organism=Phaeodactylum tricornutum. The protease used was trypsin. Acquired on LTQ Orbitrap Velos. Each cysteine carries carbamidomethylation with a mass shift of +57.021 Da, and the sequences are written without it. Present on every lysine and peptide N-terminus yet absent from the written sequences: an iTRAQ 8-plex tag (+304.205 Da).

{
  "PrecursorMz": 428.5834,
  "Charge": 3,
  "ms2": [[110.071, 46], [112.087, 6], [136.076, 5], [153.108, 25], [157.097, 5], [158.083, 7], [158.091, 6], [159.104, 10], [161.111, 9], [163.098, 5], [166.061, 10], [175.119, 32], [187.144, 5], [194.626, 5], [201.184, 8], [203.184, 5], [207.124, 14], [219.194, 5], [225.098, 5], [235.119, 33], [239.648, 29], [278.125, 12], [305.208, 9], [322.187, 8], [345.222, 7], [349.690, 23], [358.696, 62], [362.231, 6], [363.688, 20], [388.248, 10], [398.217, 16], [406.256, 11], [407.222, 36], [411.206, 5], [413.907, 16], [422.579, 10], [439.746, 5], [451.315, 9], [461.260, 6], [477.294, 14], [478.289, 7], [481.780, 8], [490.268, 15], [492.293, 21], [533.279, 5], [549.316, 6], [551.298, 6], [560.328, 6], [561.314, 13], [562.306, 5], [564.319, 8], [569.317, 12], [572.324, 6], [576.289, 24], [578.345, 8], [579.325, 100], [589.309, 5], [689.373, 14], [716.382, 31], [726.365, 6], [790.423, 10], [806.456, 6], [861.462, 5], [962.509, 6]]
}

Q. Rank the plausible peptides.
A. TATLDRFR (99%)

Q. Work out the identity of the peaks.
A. 175.119 (y1); 239.648 (y3 2+); 576.289 (y4-NH3); 689.373 (y5-NH3); 477.294 (b2); 406.256 (b1); 422.579 (precursor-H2O 3+); 790.423 (y6-NH3); 578.345 (b3); 322.187 (y2); 481.780 (b6 2+); 478.289 (y3); 158.091 (y1-NH3); 112.087 (imm R-NH3); 461.260 (y3-NH3); 806.456 (b5); 439.746 (y7 2+); 861.462 (y7-NH3)

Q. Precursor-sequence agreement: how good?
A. The error is -1.3 ppm relative to the theoretical m/z of 428.5840.